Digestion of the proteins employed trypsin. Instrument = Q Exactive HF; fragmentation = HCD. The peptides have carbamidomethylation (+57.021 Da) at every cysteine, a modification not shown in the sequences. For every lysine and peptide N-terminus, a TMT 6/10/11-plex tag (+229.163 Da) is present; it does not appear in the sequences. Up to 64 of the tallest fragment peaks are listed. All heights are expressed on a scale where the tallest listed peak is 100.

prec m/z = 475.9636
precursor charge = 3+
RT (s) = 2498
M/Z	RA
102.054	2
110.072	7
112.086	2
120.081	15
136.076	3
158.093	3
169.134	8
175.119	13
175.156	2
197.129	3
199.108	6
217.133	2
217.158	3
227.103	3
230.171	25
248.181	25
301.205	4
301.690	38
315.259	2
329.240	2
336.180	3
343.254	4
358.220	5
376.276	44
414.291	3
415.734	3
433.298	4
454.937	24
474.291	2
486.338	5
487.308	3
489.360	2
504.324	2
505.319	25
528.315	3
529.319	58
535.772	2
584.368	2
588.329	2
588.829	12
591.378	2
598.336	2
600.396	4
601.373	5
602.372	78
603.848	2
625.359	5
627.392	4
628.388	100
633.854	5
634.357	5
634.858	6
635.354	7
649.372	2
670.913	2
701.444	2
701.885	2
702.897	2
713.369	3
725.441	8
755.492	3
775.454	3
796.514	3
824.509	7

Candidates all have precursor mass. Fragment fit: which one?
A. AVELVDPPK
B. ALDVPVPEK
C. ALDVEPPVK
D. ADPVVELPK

B
Matched b and y ions stand at 3 for A, 11 for B, 5 for C and 2 for D.

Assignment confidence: secure
Ion assignments: y1 +K 376.28, y2 +E 505.32, y3 +P 602.37, y3²⁺ 301.69, y4 +V 701.44, b1 +A 301.21, b2 +L 414.29, b3 +D 529.32, b4 +V 628.39, b5 +P 725.44, b6 +V 824.51, y2-H2O 487.31, a4 600.40, a6 796.51, int. VP-CO 169.13, int. VP 197.13, int. PE-CO 199.11, int. PE 227.10, imm. E 102.05, cleaved tag 230.17